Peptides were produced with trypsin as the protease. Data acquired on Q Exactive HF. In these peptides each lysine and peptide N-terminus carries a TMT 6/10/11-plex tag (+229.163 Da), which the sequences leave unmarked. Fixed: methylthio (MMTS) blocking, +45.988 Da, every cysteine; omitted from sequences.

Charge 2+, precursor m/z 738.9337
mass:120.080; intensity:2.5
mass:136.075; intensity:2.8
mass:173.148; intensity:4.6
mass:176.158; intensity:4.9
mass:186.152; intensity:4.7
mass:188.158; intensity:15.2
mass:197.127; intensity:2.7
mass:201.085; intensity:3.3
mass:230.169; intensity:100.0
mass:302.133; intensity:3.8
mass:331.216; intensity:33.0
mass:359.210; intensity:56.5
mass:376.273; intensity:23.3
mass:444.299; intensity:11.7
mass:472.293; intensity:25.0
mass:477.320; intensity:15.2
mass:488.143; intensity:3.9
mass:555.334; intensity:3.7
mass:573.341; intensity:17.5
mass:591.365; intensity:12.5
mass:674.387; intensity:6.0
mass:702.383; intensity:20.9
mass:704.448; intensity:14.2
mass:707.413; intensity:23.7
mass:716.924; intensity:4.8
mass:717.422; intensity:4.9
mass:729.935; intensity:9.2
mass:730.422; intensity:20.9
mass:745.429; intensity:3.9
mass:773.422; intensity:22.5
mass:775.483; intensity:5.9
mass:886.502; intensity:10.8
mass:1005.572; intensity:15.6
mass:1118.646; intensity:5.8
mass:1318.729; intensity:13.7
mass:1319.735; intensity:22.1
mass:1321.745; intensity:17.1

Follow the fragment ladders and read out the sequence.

For precursor m/z 738.9337 and charge 2+: neutral mass 1475.853 Da.

y ions, from the C-terminus, starting at water plus a proton (19.018):
y1 376.273: +357.255 = K(+229.16)
y2 477.320: +101.047 = T
y3 591.365: +114.045 = N
y4 704.448: +113.083 = L/I
y5 775.483: +71.035 = A
y7 1005.572: +230.089 = a gap that could be E + T, or M + V
y8 1118.646: +113.074 = L/I
Intact peptide (MH+) less the final y ion: 358.21 = E with the terminal +229.16

The b series goes from the N-terminus, and its starting value is a proton (1.007):
b1 359.210: +358.203 = E with the terminal +229.16
b2 472.293: +113.083 = L/I
b3 573.341: +101.048 = T
b4 702.383: +129.042 = E
b5 773.422: +71.039 = A
b6 886.502: +113.080 = L/I
MH+ less water exceeds the last b ion by 572.35, corresponding to a gap, not read here

Match = ELTEALNTK, mass (calc.) = 1475.860 Da. The mass differences alone cannot distinguish L from I.

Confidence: very high
Ion assignments: 201.085 -> internal EA, 230.169 -> tag ion, 302.133 -> internal TEA, 331.216 -> a1, 359.210 -> b1, 376.273 -> y1, 444.299 -> a2, 472.293 -> b2, 477.320 -> y2, 555.334 -> b3-H2O, 573.341 -> b3, 591.365 -> y3, 674.387 -> a4, 702.383 -> b4, 704.448 -> y4, 730.422 -> prec-NH3²⁺, 745.429 -> a5, 773.422 -> b5, 775.483 -> y5, 886.502 -> b6, 1005.572 -> y7, 1118.646 -> y8